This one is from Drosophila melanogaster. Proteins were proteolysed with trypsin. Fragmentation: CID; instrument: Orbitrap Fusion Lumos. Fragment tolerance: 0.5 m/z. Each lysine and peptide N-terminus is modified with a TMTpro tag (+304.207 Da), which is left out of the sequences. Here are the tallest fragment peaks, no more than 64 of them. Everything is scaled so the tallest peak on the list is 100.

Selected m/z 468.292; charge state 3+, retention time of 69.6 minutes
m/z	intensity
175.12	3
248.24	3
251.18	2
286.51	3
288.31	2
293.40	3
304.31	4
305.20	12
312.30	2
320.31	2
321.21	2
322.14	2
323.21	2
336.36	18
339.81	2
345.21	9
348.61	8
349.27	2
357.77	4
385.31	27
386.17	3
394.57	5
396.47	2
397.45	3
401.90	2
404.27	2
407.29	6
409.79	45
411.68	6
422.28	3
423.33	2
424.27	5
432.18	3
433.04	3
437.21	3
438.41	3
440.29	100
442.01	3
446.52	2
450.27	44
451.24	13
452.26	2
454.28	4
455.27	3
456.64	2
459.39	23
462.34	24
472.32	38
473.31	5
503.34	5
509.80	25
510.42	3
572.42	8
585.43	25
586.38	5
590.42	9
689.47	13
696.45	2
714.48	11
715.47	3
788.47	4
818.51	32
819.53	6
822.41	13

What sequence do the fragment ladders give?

For precursor m/z 468.292 and charge 3+: neutral mass 1401.854 Da.

With water plus a proton (19.018) as the starting point, the y ladder from the C-terminus reads:
y1 175.12: +156.10 = R
y2 288.31: +113.19 = L/I
y3 385.31: +97.00 = P
y4 472.32: +87.01 = S
y5 585.43: +113.11 = L/I
y6 714.48: +129.05 = E
Last y ion to whole peptide (MH+): 688.38 = residues left unassigned

b series from the N-terminal end, starting value H+ (1.007):
b1 404.27: +403.26 = V with the terminal +304.21
b2 503.34: +99.07 = V
b3 590.42: +87.08 = S
b4 689.47: +99.05 = V
b5 818.51: +129.04 = E

It matches VVSVELSPLR, which is 1401.852 Da by calculation. Note that the steps do not separate L from I.

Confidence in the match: 0.99
Fragment assignments: y1 = 175.12; y2 = 288.31; y3 = 385.31; y4 = 472.32; y5 = 585.43; y5++ = 293.40; y6 = 714.48; y6++ = 357.77; y7++ = 407.29; y8++ = 450.27; b1 = 404.27; b2 = 503.34; b3 = 590.42; b4 = 689.47; b4++ = 345.21; b5 = 818.51; b5++ = 409.79; b7++ = 509.80; y4-H2O = 454.28; b3-H2O = 572.42; precursor-H2O+++ = 462.34; y3 13C = 386.17; y4 13C = 473.31; y5 13C = 586.38; y6 13C = 715.47; b5 13C = 819.53